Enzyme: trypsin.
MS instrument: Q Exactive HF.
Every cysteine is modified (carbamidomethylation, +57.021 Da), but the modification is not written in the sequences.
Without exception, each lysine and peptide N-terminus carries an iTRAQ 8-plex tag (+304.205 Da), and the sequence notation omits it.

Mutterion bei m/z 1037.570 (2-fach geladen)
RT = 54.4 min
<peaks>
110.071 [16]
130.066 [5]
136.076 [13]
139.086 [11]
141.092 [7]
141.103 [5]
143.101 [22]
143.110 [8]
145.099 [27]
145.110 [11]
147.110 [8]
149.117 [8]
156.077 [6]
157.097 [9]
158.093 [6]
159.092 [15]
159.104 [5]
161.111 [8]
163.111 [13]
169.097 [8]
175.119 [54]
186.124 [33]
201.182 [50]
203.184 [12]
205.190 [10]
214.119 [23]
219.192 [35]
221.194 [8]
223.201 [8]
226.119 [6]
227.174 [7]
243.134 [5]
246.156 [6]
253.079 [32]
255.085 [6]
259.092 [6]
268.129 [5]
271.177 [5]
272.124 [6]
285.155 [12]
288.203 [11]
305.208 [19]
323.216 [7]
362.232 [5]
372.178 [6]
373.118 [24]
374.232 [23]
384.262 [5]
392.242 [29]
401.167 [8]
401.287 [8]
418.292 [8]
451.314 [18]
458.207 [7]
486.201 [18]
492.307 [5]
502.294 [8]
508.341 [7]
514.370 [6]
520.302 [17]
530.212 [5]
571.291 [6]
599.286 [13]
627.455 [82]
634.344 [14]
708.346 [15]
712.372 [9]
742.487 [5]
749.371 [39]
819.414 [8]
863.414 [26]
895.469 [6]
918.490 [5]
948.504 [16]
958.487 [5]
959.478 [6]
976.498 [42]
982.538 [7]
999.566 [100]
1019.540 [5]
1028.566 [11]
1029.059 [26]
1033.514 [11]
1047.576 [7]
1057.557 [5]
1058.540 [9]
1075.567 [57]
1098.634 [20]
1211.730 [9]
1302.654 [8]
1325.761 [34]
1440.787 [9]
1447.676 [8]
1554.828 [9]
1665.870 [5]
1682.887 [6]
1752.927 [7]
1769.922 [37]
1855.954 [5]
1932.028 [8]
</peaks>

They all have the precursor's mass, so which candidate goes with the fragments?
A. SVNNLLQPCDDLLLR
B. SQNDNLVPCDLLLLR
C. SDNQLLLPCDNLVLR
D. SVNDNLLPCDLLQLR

B. Matched ions (b and y): 6 for A, 20 for B, 6 for C and 4 for D.

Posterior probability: 0.99
Matched peaks: 158.093 [y1-NH3] | 175.119 [y1] | 227.174 [internal LL] | 271.177 [y2-NH3] | 288.203 [y2] | 373.118 [internal PCD] | 384.262 [y3-NH3] | 392.242 [b1] | 401.287 [y3] | 486.201 [internal PCDL] | 492.307 [a2] | 502.294 [b2-H2O] | 514.370 [y4] | 520.302 [b2] | 599.286 [internal PCDLL] | 627.455 [y5] | 634.344 [b3] | 712.372 [internal PCDLLL] | 742.487 [y6] | 749.371 [b4] | 863.414 [b5] | 948.504 [a6] | 958.487 [b6-H2O] | 959.478 [b6-NH3] | 976.498 [b6] | 982.538 [y8-NH3] | 999.566 [y8] | 1028.566 [p-H2O^2+] | 1029.059 [p-NH3^2+] | 1047.576 [a7] | 1057.557 [b7-H2O] | 1058.540 [b7-NH3] | 1075.567 [b7] | 1098.634 [y9] | 1325.761 [y11] | 1440.787 [y12] | 1447.676 [b10] | 1554.828 [y13] | 1665.870 [y14-NH3] | 1682.887 [y14]